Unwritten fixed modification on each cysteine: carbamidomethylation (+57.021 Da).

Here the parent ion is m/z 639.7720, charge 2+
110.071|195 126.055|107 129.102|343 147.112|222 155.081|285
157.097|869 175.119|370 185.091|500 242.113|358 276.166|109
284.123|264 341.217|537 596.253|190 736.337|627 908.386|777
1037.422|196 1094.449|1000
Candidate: SPGEGDSNCVTR (99%)
Modifications: only the fixed ones | Molecular formula: C48H79N17O22S | Calculated mass: 1277.5306 Da | Error: -0.9 ppm | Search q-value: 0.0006 | Source protein: Ceruloplasmin (Cp, P13635) | Neutral mass: 1277.529 Da | Specificity: one end was not made by the enzyme | Order not fixed by the main ion series: G5-D6, S7-V10
Peak assignments: 175.119 y1; 276.166 y2; 736.337 y6; 908.386 y8; 1037.422 y9; 1094.449 y10; 596.253 y11²⁺; 185.091 b2; 242.113 b3; 157.097 a2; 155.081 PG internal; 284.123 PGE internal

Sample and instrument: Material from Rattus norvegicus was analysed. Recorded for this sample: method: nanoLC-MS/MS, data-dependent acquisition, label-free. Digestion protease: trypsin.